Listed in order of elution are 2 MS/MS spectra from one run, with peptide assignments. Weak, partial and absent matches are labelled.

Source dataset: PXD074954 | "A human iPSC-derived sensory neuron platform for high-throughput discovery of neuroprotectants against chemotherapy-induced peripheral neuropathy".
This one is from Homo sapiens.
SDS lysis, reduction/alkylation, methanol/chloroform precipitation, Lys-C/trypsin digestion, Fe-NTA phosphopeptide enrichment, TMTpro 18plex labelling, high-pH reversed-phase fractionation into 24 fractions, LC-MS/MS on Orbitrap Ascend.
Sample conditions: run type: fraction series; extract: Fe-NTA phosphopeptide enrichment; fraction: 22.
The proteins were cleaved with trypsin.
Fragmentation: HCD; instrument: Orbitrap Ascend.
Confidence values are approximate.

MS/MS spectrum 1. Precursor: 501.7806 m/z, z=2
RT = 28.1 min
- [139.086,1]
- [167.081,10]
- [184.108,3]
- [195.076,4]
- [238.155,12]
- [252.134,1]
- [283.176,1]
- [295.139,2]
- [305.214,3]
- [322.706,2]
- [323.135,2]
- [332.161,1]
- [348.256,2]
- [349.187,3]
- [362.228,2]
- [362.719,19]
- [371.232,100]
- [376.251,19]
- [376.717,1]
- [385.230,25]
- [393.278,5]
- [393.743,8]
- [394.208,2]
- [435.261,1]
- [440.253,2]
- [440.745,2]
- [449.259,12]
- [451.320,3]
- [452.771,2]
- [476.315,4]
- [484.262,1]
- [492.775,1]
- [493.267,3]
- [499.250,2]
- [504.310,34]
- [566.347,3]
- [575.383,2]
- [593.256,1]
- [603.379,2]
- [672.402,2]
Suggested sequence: (tmtpro)-AQVS(-h2o)PQS - leaning or (tmtpro)-AQVSPQS(-h2o) - doubtful
Annotation (first sequence): 499.250 is y5, 376.251 is b1, 504.310 is b2, 603.379 is b3, 672.402 is b4, 348.256 is a1, 476.315 is a2, 575.383 is a3, 492.775 is parent-H2O++, 493.267 is parent-NH3++, 295.139 is int. S(-h2o)PQ, 394.208 is int. QVS(-h2o)P, 305.214 is tag ion

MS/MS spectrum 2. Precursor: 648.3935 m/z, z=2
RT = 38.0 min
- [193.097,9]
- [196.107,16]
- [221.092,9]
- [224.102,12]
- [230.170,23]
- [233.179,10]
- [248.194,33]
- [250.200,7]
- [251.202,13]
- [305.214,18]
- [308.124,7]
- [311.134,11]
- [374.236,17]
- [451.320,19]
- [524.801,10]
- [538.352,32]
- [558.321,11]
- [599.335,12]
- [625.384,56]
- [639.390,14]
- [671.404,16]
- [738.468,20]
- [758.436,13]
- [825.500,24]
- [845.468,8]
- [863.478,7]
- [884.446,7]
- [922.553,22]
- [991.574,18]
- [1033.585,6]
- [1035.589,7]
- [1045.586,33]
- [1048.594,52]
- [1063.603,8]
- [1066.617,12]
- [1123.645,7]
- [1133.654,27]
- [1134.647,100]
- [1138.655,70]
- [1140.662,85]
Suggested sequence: (tmtpro)-S(-h2o)PSLSSK(tmtpro) - fairly confident
Elemental formula: C45[13C]14H100N10[15N]4O17
Cleavages seen: 6 of 6
Order not fixed by the main ion series: none
Annotation: 451.320 is y1, 538.352 is y2, 625.384 is y3, 738.468 is y4, 825.500 is y5, 922.553 is y6, 374.236 is b1, 558.321 is b3, 671.404 is b4, 758.436 is b5, 845.468 is b6, 639.390 is parent-H2O++, 305.214 is tag ion